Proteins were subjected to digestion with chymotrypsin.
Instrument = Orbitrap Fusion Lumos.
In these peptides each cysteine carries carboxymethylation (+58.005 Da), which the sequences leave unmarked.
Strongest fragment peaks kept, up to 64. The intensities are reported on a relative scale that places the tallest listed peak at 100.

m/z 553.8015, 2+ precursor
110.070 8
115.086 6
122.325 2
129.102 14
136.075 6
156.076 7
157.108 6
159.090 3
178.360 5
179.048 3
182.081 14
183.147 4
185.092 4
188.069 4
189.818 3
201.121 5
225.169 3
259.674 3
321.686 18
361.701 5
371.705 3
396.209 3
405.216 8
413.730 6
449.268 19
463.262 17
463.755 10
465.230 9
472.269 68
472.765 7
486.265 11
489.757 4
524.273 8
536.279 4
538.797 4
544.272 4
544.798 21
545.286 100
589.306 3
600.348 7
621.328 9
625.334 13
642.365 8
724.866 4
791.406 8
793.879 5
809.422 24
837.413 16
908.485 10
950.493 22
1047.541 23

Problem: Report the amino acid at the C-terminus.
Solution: Tyrosine, written Y.

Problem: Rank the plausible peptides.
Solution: RISERPSVY
Confidence: 99%
Competing matches: none in contention

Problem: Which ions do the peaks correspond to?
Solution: Imm-Y (136.075); y1+ (182.081); int(PS) (185.092); int(IS) (201.121); b5++ (321.686); b6-NH3++ (361.701); b7-NH3++ (405.216); b7++ (413.730); b8++ (463.262); y4+ (465.230); b4+ (486.265); p-H2O++ (544.798); p-NH3++ (545.286); y5+ (621.328); b5-NH3+ (625.334); b5+ (642.365); b7-NH3+ (809.422); y7+ (837.413); b8-NH3+ (908.485); y8+ (950.493)

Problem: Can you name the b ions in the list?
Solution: b4, b5, b7 and b8.

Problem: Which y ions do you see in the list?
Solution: y1, y4, y5, y7 and y8.

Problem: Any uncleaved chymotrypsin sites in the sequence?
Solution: Zero missed sites.